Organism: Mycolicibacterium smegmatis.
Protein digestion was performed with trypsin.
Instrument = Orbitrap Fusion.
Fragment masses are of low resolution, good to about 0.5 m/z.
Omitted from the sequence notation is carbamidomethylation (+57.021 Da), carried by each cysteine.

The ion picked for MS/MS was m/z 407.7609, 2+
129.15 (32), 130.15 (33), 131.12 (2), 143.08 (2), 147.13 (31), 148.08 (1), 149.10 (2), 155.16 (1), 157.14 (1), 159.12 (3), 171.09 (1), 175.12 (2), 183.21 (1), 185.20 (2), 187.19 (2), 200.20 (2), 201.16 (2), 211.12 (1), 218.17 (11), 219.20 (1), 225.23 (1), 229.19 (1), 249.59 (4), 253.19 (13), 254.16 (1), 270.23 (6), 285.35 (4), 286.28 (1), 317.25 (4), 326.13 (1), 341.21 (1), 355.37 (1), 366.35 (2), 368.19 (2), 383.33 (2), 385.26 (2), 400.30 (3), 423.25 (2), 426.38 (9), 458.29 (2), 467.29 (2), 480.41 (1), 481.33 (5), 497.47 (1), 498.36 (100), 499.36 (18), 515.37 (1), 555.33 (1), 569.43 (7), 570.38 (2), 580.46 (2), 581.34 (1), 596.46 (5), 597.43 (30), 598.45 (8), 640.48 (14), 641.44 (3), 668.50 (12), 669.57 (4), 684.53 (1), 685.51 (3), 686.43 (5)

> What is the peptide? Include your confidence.
IRLDVAK
Confidence in the match: 99%

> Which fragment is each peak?
129.15 y1-H2O
130.15 y1-NH3
147.13 y1
200.20 y2-H2O
201.16 y2-NH3
218.17 y2
253.19 b2-NH3
270.23 b2
317.25 y3
481.33 b4-NH3
498.36 b4
499.36 b4 13C
569.43 a5
597.43 b5
598.45 b5 13C
640.48 a6
668.50 b6
669.57 b6 13C

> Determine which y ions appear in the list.
y1, y2 and y3.

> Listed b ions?
b2, b4, b5 and b6.

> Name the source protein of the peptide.
Dihydroxy-acid dehydratase (ilvD, I7FCR6), residues 517 to 523.

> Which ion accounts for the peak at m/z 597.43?
m/z 597.43 corresponds to b5, i.e. the first 5 residues (IRLDV), charge 1+.